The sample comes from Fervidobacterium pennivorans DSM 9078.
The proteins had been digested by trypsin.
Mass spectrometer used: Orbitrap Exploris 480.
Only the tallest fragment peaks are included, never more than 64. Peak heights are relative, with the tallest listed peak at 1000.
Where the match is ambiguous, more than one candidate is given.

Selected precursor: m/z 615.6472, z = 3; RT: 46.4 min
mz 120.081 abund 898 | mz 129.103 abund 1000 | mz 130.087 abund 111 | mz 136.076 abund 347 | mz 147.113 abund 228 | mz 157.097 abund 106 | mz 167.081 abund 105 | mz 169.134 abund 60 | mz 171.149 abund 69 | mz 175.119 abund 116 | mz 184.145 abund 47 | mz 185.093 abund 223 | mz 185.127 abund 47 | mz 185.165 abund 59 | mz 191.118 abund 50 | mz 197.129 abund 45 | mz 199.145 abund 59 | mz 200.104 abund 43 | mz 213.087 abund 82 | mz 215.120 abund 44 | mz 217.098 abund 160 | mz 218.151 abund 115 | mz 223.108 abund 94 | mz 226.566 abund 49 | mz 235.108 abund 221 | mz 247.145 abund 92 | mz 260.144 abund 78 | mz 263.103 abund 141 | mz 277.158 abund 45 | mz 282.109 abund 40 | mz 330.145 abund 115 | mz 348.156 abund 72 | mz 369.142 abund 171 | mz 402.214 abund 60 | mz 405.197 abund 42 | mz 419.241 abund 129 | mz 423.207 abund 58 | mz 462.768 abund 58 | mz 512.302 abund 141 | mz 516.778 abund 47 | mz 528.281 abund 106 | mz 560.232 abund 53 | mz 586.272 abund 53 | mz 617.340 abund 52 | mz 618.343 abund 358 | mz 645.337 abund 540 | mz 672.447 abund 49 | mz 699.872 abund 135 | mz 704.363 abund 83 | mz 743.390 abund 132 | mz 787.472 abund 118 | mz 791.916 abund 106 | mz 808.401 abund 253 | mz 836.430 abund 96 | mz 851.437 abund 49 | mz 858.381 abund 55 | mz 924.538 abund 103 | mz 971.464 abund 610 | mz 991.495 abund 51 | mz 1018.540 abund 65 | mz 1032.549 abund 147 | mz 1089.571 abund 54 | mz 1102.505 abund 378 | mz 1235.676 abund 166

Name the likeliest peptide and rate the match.
FDPSYPDVHDKLNVAK (90%)

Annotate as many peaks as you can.
  120.081 imm F
  129.103 y1-H2O
  130.087 y1-NH3
  136.076 imm Y
  147.113 y1
  218.151 y2
  235.108 a2
  263.103 b2
  330.145 PSY-H2O internal
  348.156 PSY internal
  462.768 y8++
  512.302 y9++
  528.281 y14+++
  618.343 y11++
  672.447 y6
  699.872 y12++
  743.390 y13++
  787.472 y7
  791.916 y14++
  1235.676 y11